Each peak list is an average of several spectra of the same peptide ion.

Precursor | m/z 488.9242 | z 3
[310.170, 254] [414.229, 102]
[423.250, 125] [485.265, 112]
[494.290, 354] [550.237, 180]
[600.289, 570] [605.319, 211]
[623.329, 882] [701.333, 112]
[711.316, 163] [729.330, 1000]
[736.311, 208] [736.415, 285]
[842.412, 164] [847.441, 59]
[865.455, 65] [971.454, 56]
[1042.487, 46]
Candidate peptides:
#1 KGVEADEIEALYK	very strong, 99%
Modified residues: none; Formula: C65H105N15O23; Explained intensity: 92%; Bonds covered: 8 of 12; Order taken from the database: K1-E4, Y12-K13
Explained peaks:
mz,ion
310.17,y2
414.23,b4
423.25,y3
485.27,b5
494.29,y4
600.29,b6
605.32,y5-H2O
623.33,y5
701.33,a7
711.32,b7-H2O
729.33,b7
736.42,y6
842.41,b8
847.44,y7-H2O
865.46,y7
971.45,b9
1042.49,b10

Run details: Organism of origin: Zea mays. The peptide ions were fragmented by CID.